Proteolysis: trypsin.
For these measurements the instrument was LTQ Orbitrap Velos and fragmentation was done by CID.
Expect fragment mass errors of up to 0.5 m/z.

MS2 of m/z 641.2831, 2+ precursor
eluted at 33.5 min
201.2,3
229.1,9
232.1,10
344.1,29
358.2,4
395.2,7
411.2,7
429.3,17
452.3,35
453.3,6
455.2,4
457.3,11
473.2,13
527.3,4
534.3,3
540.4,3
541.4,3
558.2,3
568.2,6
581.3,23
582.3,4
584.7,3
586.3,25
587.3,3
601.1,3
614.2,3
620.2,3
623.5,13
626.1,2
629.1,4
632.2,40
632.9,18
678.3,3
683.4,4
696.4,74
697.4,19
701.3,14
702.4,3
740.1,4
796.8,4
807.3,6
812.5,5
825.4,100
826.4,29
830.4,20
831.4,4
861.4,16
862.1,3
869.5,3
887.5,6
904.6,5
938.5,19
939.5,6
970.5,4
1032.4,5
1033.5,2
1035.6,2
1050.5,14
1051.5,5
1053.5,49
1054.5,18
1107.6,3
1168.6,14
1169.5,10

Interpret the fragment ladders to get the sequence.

Precursor: m/z 641.2831; charge: 2+; neutral mass: 1280.552 Da.

Reading from the C-terminal end, the y series starts at water plus a proton (19.018):
y2 232.1: +213.1 = a gap (could be G + R, or N + V, in either order)
y3 395.2: +163.1 = Y
y4 452.3: +57.1 = G
y5 581.3: +129.0 = E
y6 696.4: +115.1 = D
y7 825.4: +129.0 = E
y8 938.5: +113.1 = L/I
y9 1053.5: +115.0 = D
y10 1168.6: +115.1 = D
Subtracting the last y ion from MH+: 113.0 = L/I

In the b series, reading runs from the N-terminus and begins at a proton (1.007):
b2 229.1: +228.1 = a gap (could be D + L/I, or E + V, or M + P, or N + N, in either order)
b3 344.1: +115.0 = D
b4 457.3: +113.2 = L/I
b5 586.3: +129.0 = E
b6 701.3: +115.0 = D
b7 830.4: +129.1 = E
b8 887.5: +57.1 = G
b9 1050.5: +163.0 = Y
b10 1107.6: +57.1 = G
Last b ion to whole peptide (MH+, less water): 155.9 = R

Peptide matched to the spectrum: IDDLEDEGYGR, computed mass 1280.552 Da. The ladders do not distinguish L from I.

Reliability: confident
Ions assigned:
| m/z | ion |
|---|---|
| 232.1 | y2 |
| 395.2 | y3 |
| 452.3 | y4 |
| 581.3 | y5 |
| 696.4 | y6 |
| 825.4 | y7 |
| 938.5 | y8 |
| 1053.5 | y9 |
| 527.3 | y9 2+ |
| 1168.6 | y10 |
| 229.1 | b2 |
| 344.1 | b3 |
| 457.3 | b4 |
| 586.3 | b5 |
| 701.3 | b6 |
| 830.4 | b7 |
| 887.5 | b8 |
| 1050.5 | b9 |
| 1107.6 | b10 |
| 678.3 | y6-H2O |
| 807.3 | y7-H2O |
| 683.4 | b6-H2O |
| 812.5 | b7-H2O |
| 869.5 | b8-H2O |
| 1032.4 | b9-H2O |
| 201.2 | a2 |
| 429.3 | a4 |
| 632.2 | precursor-H2O 2+ |
| 453.3 | y4 isotope |
| 582.3 | y5 isotope |
| 587.3 | b5 isotope |
| 697.4 | y6 isotope |
| 702.4 | b6 isotope |
| 826.4 | y7 isotope |
| 831.4 | b7 isotope |
| 939.5 | y8 isotope |
| 1033.5 | b9-H2O isotope |
| 1051.5 | b9 isotope |
| 1054.5 | y9 isotope |
| 1169.5 | y10 isotope |